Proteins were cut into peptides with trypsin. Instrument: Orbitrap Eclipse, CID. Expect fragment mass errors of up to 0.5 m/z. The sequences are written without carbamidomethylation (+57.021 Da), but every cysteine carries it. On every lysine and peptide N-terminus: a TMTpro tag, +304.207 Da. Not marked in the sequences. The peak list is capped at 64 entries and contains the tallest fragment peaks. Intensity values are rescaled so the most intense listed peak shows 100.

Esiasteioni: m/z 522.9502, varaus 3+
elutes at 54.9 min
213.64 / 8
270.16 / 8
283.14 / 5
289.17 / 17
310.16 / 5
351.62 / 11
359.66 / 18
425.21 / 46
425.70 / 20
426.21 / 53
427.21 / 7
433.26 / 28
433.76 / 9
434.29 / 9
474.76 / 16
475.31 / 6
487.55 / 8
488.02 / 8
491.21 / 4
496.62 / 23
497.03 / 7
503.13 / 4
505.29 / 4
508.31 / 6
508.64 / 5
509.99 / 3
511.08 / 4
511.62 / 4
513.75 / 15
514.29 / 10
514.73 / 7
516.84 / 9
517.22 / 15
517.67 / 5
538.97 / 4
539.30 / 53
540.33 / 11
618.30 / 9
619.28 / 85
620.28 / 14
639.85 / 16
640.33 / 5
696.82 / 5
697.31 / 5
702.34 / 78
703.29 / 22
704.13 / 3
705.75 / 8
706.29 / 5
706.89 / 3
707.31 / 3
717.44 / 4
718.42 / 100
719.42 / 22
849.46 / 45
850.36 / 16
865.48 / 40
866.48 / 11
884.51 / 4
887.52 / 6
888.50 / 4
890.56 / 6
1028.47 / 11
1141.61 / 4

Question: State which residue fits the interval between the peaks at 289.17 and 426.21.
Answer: With a residue mass of 137.06, histidine (H) matches the gap of 137.04.

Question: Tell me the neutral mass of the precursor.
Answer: 1565.829 Da, obtained as 3 × (m/z − 1.00728).

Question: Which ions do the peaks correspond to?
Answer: 289.17 (y2), 426.21 (y3), 213.64 (y3(2+)), 539.30 (y4), 270.16 (y4(2+)), 702.34 (y5), 351.62 (y5(2+)), 849.46 (y6), 425.21 (y6(2+)), 474.76 (y7(2+)), 538.97 (y8(2+)), 491.21 (b2), 619.28 (b3), 718.42 (b4), 865.48 (b5), 433.26 (b5(2+)), 1028.47 (b6), 1141.61 (b7), 639.85 (b8(2+)), 696.82 (b9(2+)), 359.66 (y8(3+) or b4(2+)), 517.22 (parent-H2O(3+)), 427.21 (y3+i), 540.33 (y4+i), 620.28 (b3+i), 703.29 (y5+i), 719.42 (b4+i), 850.36 (y6+i), 866.48 (b5+i)

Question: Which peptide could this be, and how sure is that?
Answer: EGQVFYIHNR
Chance of being right: 99%
Next best: none in contention